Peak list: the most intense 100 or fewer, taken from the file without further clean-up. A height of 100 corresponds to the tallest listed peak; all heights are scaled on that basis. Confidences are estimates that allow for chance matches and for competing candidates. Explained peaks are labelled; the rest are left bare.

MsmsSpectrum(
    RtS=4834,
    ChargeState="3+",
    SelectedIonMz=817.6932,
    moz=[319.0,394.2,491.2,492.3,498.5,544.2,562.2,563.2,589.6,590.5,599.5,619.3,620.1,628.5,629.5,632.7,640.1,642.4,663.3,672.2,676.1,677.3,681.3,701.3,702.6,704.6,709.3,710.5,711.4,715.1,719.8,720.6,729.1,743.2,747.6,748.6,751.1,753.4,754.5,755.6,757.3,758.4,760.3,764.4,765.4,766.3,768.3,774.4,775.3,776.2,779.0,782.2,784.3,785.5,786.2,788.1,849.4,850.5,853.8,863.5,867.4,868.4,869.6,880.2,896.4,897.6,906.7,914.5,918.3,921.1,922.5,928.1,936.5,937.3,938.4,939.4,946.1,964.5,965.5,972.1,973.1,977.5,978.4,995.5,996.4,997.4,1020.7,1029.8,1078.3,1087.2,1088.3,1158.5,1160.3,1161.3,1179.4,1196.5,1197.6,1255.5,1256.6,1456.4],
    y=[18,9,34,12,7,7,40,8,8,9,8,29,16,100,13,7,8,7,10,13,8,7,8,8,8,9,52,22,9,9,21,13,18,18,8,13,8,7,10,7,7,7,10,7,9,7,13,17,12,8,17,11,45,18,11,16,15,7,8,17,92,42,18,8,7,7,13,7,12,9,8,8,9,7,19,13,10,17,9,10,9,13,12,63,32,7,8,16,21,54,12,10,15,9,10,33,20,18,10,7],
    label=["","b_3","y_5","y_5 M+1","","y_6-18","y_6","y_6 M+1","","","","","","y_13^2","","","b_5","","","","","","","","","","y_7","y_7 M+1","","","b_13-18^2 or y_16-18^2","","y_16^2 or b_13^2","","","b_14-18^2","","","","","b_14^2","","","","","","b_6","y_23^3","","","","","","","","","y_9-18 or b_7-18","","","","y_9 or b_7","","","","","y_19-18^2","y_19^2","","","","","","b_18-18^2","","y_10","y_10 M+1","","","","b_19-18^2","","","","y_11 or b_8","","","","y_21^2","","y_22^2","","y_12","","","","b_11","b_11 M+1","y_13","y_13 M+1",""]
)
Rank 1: MFDMDKVQGGSPYGAGTFAGDGSR, high
PTMs: none | Chemical formula: C104H155N29O36S2 | Calculated mass: 2450.0631 Da | Precursor mass error: -2.2 ppm | Intensity explained: 49% | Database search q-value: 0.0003 | Neutral mass: 2450.058 Da | Residues whose order the peaks leave open: M4-D5, V7-S11, Y13-G14, A15-T17, G20-R24

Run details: Species in the dataset: Triticum aestivum and [Pennisetum] glaucum subsp. monodii. Conditions of this sample: extract: total protein, SDS-PAGE pre-fractionated, in-gel tryptic digest. Proteolysis: trypsin. Instrument: LTQ Orbitrap Elite, CID. Low-resolution MS/MS; allow 0.5 m/z on fragment masses.